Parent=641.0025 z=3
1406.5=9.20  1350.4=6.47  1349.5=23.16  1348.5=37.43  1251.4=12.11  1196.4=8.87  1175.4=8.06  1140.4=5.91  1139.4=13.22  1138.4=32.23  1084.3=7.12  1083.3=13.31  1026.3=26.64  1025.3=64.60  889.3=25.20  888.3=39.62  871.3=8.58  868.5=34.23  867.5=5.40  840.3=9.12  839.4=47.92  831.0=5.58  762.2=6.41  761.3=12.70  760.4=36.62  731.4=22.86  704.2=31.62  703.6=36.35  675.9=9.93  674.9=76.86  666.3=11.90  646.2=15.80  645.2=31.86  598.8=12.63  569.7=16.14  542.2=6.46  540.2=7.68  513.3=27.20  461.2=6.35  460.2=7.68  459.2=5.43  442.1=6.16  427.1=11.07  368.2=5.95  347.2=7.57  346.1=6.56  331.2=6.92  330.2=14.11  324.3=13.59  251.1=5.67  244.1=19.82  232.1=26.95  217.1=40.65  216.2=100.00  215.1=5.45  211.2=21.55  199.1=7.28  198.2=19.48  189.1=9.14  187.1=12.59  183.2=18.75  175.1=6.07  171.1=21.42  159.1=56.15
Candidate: [+57.0215]-SVSELPILHQDWLNGR
Reliability: 70%
Alternatives: none close
Precursor neutral mass: 1919.986 Da
Matched peaks:
159.1 imm. W
175.1 y_1
215.1 y_2-NH3
216.2 a_2
232.1 y_2
244.1 b_2
346.1 y_3
459.2 y_4
460.2 b_4
513.3 y_8^2
569.7 y_9^2
645.2 y_5
646.2 y_5 isotope
666.3 y_11-NH3^2 or y_11-H2O^2
674.9 y_11^2
731.4 y_12^2
760.4 y_6
761.3 y_6 isotope
839.4 y_14^2
871.3 y_7-NH3
888.3 y_7
889.3 y_7 isotope
1025.3 y_8
1026.3 y_8 isotope
1138.4 y_9
1139.4 y_9 isotope
1251.4 y_10
1348.5 y_11
1349.5 y_11 isotope

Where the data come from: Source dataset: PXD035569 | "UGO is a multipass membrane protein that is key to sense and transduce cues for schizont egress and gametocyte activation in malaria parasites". The sample was prepared from Plasmodium berghei ANKA. The study examines how the guanylyl cyclase GCα is regulated in Plasmodium berghei, identifying membrane cofactors UGO and SLF needed for schizont egress and gametocyte stimulation. Co-immunoprecipitations from purified gametocytes were analysed by mass spectrometry to find GCα interaction partners. Experimental condition: strain: ANKA; material: purified gametocytes; extract: co-immunoprecipitation, on-bead trypsin digest. The proteins were cleaved with trypsin. The peptides were measured on Orbitrap Fusion Lumos. Fragment masses are of low resolution, good to about 0.5 m/z.